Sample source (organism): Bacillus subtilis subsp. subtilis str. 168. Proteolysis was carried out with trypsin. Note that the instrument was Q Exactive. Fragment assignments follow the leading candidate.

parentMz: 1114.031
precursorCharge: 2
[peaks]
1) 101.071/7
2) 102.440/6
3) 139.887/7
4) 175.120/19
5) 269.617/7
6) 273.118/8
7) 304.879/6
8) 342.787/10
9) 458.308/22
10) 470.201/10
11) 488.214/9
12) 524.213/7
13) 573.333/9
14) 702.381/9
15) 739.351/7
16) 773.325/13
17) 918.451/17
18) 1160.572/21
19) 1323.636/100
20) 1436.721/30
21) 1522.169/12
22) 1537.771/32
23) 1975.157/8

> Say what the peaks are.
- y1 +R, 175.120
- y4 +ALV, 458.308
- y5 +D, 573.333
- y6 +E, 702.381
- y8 +TD, 918.451
- y10 +EL, 1160.572
- y11 +Y, 1323.636
- y12 +I, 1436.721
- y13 +T, 1537.771
- b6, 488.214
- b6-H2O, 470.201
- b9-H2O, 773.325
- a2, 101.071
- internal SGQ, 273.118

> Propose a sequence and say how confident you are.
1. AGSSGQAMTIYELTDEDALVR, confident, 99%

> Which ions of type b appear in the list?
b6.